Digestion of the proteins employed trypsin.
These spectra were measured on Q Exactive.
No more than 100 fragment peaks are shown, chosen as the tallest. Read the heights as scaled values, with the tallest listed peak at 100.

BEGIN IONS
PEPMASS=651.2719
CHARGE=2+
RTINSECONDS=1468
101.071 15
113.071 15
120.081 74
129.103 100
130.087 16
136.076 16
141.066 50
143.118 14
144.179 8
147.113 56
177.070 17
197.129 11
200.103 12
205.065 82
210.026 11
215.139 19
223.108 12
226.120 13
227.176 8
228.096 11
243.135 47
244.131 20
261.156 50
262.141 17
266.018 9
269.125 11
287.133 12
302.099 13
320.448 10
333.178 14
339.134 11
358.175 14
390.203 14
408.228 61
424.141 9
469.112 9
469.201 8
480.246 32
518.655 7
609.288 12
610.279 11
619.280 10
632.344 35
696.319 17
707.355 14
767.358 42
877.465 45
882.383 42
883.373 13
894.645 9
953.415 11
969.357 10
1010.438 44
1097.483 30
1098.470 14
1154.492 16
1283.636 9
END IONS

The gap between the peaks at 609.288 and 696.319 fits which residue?
The step is 87.031; serine (S) has residue mass 87.032 and matches it.

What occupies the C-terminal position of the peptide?
It is lysine (K).

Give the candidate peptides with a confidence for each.
M[Oxidation]GSGADASEFADK
P(correct): 0.99

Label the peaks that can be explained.
147.113 (y1) | 262.141 (y2) | 333.178 (y3) | 480.246 (y4) | 609.288 (y5) | 696.319 (y6) | 767.358 (y7) | 882.383 (y8) | 953.415 (y9) | 1010.438 (y10) | 1097.483 (y11) | 1154.492 (y12) | 205.065 (b2) | 969.357 (b10) | 129.103 (y1-H2O) | 130.087 (y1-NH3) | 244.131 (y2-H2O) | 141.066 (b2-CH4SO) | 228.096 (b3-CH4SO) | 177.070 (a2) | 120.081 (imm. F)